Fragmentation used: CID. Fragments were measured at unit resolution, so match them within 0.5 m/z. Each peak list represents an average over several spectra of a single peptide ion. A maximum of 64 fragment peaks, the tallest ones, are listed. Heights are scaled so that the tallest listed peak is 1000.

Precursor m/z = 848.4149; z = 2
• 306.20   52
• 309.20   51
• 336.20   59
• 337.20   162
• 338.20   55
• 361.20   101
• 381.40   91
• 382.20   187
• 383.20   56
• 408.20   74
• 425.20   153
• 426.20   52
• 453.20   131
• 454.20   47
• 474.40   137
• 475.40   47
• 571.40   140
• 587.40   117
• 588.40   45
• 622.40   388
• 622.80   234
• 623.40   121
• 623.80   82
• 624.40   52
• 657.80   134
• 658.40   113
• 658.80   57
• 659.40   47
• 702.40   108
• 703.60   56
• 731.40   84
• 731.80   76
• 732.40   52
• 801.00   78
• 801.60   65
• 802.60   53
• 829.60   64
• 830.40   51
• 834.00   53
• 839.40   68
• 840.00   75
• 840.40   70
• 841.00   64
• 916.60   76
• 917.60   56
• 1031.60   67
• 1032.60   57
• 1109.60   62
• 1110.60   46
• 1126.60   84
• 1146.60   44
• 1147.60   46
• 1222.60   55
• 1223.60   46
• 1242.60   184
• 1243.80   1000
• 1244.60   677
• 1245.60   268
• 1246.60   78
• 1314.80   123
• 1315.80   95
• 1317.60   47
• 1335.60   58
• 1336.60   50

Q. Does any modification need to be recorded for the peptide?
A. No, none to report.

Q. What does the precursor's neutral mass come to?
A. 1694.815 Da. Working: subtract the proton mass 1.00728 from the m/z, then multiply by 2.

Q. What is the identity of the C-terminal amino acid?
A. It is arginine (R).

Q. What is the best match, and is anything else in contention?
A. YAFAPDDDVDILSVR [99%]

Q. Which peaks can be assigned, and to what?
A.
- y11, 1243.80
- y11(2+), 622.40
- b3, 382.20
- a4, 425.20
- y4, 474.40
- y12(2+), 657.80
- b4, 453.20
- y12, 1314.80
- y5, 587.40
- y6, 702.40
- y3, 361.20
- y12 isotope, 1315.80
- y13(2+), 731.40
- y8, 916.60
- prec-18(2+), 839.40
- y9, 1031.60
- y7, 801.60
- b10, 1109.60
- b12, 1335.60
- y8 isotope, 917.60
- y6 isotope, 703.60
- b3 isotope, 383.20
- b11, 1222.60
- b12 isotope, 1336.60
- b12-18, 1317.60
- y4 isotope, 475.40
- b4 isotope, 454.20
- b11 isotope, 1223.60
- b10 isotope, 1110.60
- y5 isotope, 588.40
- y10, 1146.60